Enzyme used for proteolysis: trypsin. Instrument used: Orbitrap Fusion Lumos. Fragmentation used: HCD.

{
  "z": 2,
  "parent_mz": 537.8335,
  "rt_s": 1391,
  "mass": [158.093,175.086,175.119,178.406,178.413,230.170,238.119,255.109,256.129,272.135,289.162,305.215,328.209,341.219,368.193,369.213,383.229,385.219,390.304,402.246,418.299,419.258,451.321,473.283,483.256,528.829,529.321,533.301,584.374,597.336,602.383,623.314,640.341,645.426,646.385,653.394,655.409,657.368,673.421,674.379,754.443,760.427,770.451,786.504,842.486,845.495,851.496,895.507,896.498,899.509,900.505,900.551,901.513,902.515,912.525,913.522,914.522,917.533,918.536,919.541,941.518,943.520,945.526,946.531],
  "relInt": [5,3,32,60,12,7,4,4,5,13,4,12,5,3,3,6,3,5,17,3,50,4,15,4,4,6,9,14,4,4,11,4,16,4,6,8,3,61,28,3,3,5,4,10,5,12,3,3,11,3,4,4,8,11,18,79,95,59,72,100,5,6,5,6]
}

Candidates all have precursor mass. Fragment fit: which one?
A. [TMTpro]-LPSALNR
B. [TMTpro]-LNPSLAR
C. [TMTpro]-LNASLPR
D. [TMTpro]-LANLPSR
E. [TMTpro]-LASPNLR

A ([TMTpro]-LPSALNR).

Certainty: 0.99
Interpreted peaks:
158.09 y1-17
175.12 y1
238.12 internal PSA-18
256.13 internal PSA
272.14 y2-17
289.16 y2
305.22 tag ion
369.21 internal PSAL
385.22 y3-17
390.30 a1
402.25 y3
418.30 b1
473.28 y4
483.26 internal PSALN
528.83 precursor-18^2
529.32 precursor-17^2
584.37 b3-18
602.38 b3
640.34 y6-17
645.43 a4
655.41 b4-18
657.37 y6
673.42 b4
786.50 b5
900.55 b6